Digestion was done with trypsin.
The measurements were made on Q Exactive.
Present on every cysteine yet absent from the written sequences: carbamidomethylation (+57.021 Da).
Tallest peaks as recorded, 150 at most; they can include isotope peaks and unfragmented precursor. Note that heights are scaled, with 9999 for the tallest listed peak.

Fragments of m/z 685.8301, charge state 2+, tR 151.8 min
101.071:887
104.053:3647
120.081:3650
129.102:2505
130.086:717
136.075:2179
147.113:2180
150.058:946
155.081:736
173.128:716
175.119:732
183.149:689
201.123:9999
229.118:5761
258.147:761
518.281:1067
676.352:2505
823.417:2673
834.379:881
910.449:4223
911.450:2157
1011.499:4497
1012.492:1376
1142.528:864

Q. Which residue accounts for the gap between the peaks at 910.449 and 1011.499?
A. The two peaks differ by 101.050; this matches threonine (T), residue mass 101.048.

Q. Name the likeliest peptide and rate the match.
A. DLMTSFSALEEK
Certainty: very strong, 99%
Other possibilities: none

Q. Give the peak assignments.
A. a2 at 201.12 | b2 at 229.12 | y9 at 1011.50 | y8 at 910.45 | imm(F) at 120.08 | imm(M) at 104.05 | y7 at 823.42 | y1-H2O at 129.10 | y6 at 676.35 | y1 at 147.11 | y8 M+1 at 911.45 | y4 at 518.28 | y10 at 1142.53 | y2-H2O at 258.15 | y1-NH3 at 130.09

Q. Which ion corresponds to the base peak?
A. m/z 201.123 is due to a2, that is, the first 2 residues (DL), charge 1+, minus CO.